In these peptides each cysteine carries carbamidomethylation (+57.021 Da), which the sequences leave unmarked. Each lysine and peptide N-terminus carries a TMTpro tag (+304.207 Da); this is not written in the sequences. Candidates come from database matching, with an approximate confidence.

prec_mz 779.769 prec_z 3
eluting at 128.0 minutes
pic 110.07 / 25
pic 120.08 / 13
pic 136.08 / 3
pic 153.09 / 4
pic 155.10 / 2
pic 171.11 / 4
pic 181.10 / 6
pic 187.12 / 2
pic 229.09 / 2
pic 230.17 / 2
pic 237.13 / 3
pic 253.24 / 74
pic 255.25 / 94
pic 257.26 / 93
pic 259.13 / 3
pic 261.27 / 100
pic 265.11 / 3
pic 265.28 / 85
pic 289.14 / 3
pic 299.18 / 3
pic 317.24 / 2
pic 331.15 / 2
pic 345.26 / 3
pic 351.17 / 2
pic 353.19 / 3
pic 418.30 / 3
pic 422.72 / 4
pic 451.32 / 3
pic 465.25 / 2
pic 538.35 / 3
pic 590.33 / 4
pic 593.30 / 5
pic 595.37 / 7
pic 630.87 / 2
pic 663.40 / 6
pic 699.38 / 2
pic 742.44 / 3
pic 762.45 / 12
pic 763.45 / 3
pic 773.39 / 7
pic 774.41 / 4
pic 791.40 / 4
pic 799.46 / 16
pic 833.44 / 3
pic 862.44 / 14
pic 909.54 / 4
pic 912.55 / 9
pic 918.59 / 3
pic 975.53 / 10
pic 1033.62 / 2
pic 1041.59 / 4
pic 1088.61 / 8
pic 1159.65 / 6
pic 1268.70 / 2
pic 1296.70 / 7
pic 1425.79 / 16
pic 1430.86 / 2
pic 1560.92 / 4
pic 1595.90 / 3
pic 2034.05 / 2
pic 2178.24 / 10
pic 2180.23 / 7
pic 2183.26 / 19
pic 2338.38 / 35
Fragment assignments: [(451.32, "y1"), (538.35, "y2"), (595.37, "y3"), (742.44, "y4"), (799.46, "y5"), (912.55, "y6"), (1041.59, "y7"), (465.25, "b1"), (593.30, "b3"), (791.40, "b5"), (862.44, "b6"), (975.53, "b7"), (1088.61, "b8"), (1159.65, "b9"), (1296.70, "b10"), (773.39, "b5-H2O"), (110.07, "imm. H"), (120.08, "imm. F")]
Interpretation: CAGPTALLAHEIGFGSK
Probability correct: 0.99
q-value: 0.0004
Protein: protein deglycase (Park7, G3IEU2)
Position in protein: 106-122
Peptide ends: one end was not made by the enzyme

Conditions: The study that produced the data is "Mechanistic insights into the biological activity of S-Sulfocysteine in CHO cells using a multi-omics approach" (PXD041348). The sample material stems from Cricetulus griseus. Digest: trypsin. The instrument used was timsTOF Pro.